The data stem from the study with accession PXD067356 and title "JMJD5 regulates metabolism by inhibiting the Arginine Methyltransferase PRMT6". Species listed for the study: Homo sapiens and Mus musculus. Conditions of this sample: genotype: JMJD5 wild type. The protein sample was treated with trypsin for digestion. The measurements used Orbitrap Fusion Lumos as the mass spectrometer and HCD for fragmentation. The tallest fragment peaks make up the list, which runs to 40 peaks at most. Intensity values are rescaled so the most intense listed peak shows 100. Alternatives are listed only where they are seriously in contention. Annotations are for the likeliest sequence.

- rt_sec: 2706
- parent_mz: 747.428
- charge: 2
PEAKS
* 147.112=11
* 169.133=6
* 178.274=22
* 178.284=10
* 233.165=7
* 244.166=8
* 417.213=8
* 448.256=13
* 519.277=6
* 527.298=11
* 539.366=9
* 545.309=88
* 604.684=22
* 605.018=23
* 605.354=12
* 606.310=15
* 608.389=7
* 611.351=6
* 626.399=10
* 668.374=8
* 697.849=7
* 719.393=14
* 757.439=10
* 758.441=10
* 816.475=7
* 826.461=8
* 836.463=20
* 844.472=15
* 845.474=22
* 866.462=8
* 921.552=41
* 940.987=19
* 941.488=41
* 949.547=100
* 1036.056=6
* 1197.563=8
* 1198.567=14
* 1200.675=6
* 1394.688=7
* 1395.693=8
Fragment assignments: 147.112 = y1, 448.256 = y4, 545.309 = y5, 611.351 = b5, 668.374 = b6, 836.463 = b8, 921.552 = a9, 949.547 = b9, 1200.675 = b12
Potential peptides:
* (+42.01)-ARDLIGPALPPGFK	secure, 99%
Matched intensity: 44%; Cleavages seen: 7 of 13; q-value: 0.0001; Precursor neutral mass: 1492.841 Da; Order not shown by the fragments: A1-I5, P7-A8, P11-G12
Probably mixed in: RVVALSMSPVDDTFISGSLDK, charge 3, m/z 746.39; its peaks: 519.277 = y5, 539.366 = b5, 606.310 = y6, 626.399 = b6, 719.393 = y7, 757.439 = b7, 844.472 = b8, 866.462 = y8, 1197.563 = y11